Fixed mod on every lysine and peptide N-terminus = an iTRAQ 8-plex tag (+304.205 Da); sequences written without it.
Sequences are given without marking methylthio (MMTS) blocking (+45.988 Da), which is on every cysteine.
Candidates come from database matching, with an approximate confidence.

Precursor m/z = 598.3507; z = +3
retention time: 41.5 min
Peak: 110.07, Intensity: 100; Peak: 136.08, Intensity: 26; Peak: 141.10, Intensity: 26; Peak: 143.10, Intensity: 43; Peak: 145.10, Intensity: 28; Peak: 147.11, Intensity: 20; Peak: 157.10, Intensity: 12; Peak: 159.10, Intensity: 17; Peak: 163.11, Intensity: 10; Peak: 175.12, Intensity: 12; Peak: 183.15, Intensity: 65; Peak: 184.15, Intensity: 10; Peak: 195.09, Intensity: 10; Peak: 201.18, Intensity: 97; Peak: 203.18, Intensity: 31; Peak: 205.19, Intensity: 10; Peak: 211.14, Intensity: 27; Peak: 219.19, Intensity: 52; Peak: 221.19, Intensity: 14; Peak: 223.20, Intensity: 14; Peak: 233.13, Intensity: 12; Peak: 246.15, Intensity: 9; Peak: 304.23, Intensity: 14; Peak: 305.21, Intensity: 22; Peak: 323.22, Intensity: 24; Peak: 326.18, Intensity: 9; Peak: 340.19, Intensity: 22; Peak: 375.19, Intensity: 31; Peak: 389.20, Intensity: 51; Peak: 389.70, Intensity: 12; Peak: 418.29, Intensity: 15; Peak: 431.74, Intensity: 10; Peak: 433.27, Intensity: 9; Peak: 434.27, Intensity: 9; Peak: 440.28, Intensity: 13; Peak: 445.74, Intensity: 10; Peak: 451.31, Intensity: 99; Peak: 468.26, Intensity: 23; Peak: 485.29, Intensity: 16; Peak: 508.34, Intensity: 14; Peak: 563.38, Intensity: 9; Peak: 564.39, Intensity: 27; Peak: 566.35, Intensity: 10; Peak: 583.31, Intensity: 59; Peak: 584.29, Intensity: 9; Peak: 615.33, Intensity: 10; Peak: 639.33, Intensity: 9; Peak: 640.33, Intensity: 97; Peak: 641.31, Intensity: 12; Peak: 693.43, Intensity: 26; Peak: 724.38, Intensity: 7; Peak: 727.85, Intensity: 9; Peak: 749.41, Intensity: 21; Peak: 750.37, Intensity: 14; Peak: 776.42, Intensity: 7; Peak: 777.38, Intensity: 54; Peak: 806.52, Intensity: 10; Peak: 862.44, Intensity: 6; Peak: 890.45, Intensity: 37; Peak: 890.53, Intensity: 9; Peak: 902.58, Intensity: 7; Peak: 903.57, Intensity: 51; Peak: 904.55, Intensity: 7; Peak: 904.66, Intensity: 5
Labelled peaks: 110.07 (Imm-H), 136.08 (Imm-Y), 211.14 (internal LP), 305.21 (cleaved tag), 389.20 (b4^2+), 440.28 (a1), 445.74 (b5^2+), 451.31 (y1), 468.26 (b1), 583.31 (b2), 615.33 (b8^2+), 640.33 (b3), 693.43 (y3), 777.38 (b4), 806.52 (y4), 890.45 (b5), 903.57 (y5)
Peptide call: YDGHLPIEIK
ID confidence: 0.99
Close rivals: nothing close
PTMs: only the fixed ones | Molecular formula: C69[13C]14H133N19[15N]2O22 | Precursor mass error: -2.3 ppm | From protein: Nicotinamide phosphoribosyltransferase (NAMPT, P43490) | Position in protein: 108-117 | Taxon: Homo sapiens

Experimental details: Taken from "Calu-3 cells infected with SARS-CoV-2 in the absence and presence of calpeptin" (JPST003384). Organism: Homo sapiens. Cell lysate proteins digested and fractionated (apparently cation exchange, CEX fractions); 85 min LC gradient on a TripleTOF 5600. Experimental condition: strain: Calu-3; material: cells. The digest was prepared with trypsin. Instrument for these spectra: TripleTOF 5600.